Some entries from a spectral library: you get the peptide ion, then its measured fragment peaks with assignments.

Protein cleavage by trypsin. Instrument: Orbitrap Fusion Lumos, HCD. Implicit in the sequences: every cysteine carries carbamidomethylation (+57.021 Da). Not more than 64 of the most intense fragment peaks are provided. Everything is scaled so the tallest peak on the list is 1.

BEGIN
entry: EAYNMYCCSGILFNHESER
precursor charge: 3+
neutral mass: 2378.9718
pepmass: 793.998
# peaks
120.081(0.47) imm. F
129.103(0.37)
136.076(0.88) imm. Y
147.113(0.23)
173.093(0.22) a2
175.120(0.19) y1
183.077(0.19) b2-H2O
185.165(0.20)
201.088(0.32) b2
201.124(0.18)
213.160(0.14)
215.140(0.23)
216.099(0.22)
228.135(0.14)
229.119(0.40)
233.166(0.17)
250.119(0.13)
261.158(0.16)
270.182(0.27)
272.161(0.19)
278.115(0.34)
283.130(0.38)
284.198(0.14) internal GIL
342.204(0.20)
348.157(0.25)
367.235(0.21)
385.246(0.30)
391.197(0.18) y3
399.225(1.00)
413.241(0.29)
435.225(0.28)
453.236(0.16)
460.184(0.17) b4-H2O
482.263(0.26)
484.315(0.56)
500.273(0.21)
512.309(0.82)
548.309(0.14)
566.320(0.68)
591.225(0.15) b5-H2O
595.346(0.47)
613.357(0.49)
724.834(0.16) y12++
771.340(0.16) y6
776.419(0.42)
791.393(0.16)
791.720(0.28)
804.850(0.40) y13++
849.448(0.34)
886.381(0.44) y14++
886.882(0.53) y14++ M+1
918.408(0.21) y7
951.900(0.21) y15++
961.456(0.28)
996.480(0.18)
1008.922(0.16) y16++
1031.493(0.26) y8
1036.460(0.17)
1085.580(0.14)
1121.489(0.20)
1123.488(0.48)
1145.608(0.15)
1192.524(0.19)
1202.586(0.29)
END
Match confidence: almost certain

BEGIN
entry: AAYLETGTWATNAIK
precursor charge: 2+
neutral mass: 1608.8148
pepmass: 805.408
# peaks
120.081(0.15)
129.103(0.33) y1-H2O
130.087(0.07) y1-NH3
136.076(1.00) imm. Y
147.113(0.12) y1
159.092(0.31) imm. W
170.061(0.09)
175.120(0.20)
199.181(0.48)
200.140(0.07)
201.124(0.07)
214.098(0.07)
214.119(0.07)
215.140(0.13)
227.176(0.16)
242.151(0.08)
243.135(0.11)
249.161(0.18)
261.124(0.15)
277.156(0.10)
284.104(0.15)
284.198(0.36)
301.131(0.11)
306.146(0.46) b3
327.240(0.08)
374.216(0.24)
412.163(0.07)
419.231(0.07) b4
429.190(0.07)
445.279(0.08) y4
546.266(0.11)
546.327(0.12) y5
608.328(0.10)
617.364(0.13) y6
656.328(0.10)
656.662(0.12)
685.365(0.08)
688.679(0.61)
689.013(0.56)
689.347(0.36)
772.890(0.06)
775.884(0.13)
803.443(0.11) y7
807.433(0.07)
822.424(0.08)
825.418(0.09)
846.409(0.07)
849.381(0.08)
904.491(0.07) y8
935.462(0.15)
943.490(0.08)
961.513(0.22) y9
975.456(0.12) b9-H2O
983.987(0.30)
1023.508(0.06)
1024.006(0.14)
1032.514(0.59)
1062.561(0.28) y10
1096.543(0.39)
1103.550(0.10)
1173.593(0.07) y11-H2O
1191.603(0.23) y11
1216.639(0.06)
1304.687(0.07) y12
END
Match confidence: highly likely